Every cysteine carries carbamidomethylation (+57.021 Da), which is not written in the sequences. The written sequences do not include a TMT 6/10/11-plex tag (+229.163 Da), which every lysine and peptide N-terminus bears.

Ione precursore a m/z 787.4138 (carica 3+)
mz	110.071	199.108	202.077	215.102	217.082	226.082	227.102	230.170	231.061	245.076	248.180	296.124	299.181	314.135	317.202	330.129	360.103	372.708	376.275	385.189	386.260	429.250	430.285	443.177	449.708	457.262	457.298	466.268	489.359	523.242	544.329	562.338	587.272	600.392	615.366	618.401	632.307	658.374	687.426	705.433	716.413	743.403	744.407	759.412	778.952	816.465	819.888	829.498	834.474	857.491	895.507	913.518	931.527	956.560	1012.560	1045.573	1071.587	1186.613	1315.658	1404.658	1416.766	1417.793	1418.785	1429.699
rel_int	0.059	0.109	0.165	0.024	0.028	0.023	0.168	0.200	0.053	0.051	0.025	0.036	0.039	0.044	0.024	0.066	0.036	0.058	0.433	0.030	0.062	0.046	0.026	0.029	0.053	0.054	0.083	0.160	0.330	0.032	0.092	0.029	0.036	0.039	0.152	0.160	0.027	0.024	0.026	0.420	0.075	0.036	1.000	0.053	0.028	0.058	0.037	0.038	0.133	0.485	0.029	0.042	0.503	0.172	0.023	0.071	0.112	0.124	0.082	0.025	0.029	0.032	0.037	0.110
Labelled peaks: int. PE-CO (199.108), int. VD (215.102), int. ES (217.082), int. PE (227.102), whole tag (230.170), int. DD (231.061), int. DE (245.076), int. PES-H2O (296.124), int. PES (314.135), int. VDD (330.129), int. DDE (360.103), y1 (376.275), b2 (386.260), int. PESE (443.177), y6-H2O(2+) (457.262), b3 (457.298), y6(2+) (466.268), y2 (489.359), b4 (544.329), y3-H2O (600.392), b5 (615.366), y3 (618.401), y4-H2O (687.426), y4 (705.433), a6 (716.413), b6 (744.407), y5-H2O (816.465), a7 (829.498), y5 (834.474), b7 (857.491), y6-H2O (913.518), y6 (931.527), b8 (956.560), y7 (1045.573), b9 (1071.587), b10 (1186.613), b11 (1315.658), y10 (1404.658), b12 (1429.699)
Peptide matches: {"GVASAEIVDDENPESELK": "almost certain, 99%"}
Formula: C95[13C]8H168N22[15N]2O38 | Calculated monoisotopic mass: 2359.2160 Da | Precursor error: +1.5 ppm | Intensity explained: 85% | Backbone bonds with an ion: 16 of 17 | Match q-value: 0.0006 | Neutral mass: 2359.220 Da | Stretches of unproven order: G1-V2

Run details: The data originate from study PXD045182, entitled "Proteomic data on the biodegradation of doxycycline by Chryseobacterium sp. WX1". Sample: Chryseobacterium sp. P567. The sample: strain: WX1; material: cells; time: 24 h; medium: doxycycline degradation medium. The protease here was trypsin. Mass spectrometer Orbitrap Exploris 480, fragmentation HCD.